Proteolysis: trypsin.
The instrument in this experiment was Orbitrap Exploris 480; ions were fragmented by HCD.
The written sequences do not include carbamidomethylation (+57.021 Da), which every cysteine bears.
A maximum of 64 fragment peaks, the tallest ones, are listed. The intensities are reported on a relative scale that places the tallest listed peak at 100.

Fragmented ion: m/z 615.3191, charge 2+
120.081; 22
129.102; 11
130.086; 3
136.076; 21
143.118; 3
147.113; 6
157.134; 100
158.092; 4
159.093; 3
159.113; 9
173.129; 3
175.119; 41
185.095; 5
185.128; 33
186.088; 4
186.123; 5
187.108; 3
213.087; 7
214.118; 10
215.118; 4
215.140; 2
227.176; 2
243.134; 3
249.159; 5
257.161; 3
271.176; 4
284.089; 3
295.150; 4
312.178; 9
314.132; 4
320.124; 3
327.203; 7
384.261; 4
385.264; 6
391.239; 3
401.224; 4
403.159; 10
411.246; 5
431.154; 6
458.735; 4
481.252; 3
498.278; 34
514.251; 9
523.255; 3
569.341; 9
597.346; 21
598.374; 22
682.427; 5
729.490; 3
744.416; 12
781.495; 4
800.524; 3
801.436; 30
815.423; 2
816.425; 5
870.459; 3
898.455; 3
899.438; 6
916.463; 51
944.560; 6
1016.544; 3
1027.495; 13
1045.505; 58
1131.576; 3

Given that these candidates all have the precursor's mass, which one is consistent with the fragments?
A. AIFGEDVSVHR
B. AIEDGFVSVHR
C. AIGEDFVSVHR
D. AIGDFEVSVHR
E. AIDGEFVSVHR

Final answer: B, AIEDGFVSVHR. Number of matched b and y ions: 9 for A, 13 for B, 9 for C, 8 for D and 9 for E.

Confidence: 99%
Matched peaks: imm. F 120.081, a2 157.134, y1-NH3 158.092, internal-VS-CO 159.113, y1 175.119, b2 185.128, internal-VS 187.108, internal-IE-CO 215.140, internal-IE 243.134, y2-NH3 295.150, y2 312.178, internal-DGF 320.124, y7^2 401.224, y3 411.246, y8^2 458.735, y4-NH3 481.252, y4 498.278, y9-H2O^2 514.251, y9^2 523.255, y5 597.346, y6 744.416, y7 801.436, y8-H2O 898.455, y8-NH3 899.438, y8 916.463, y9-H2O 1027.495, y9 1045.505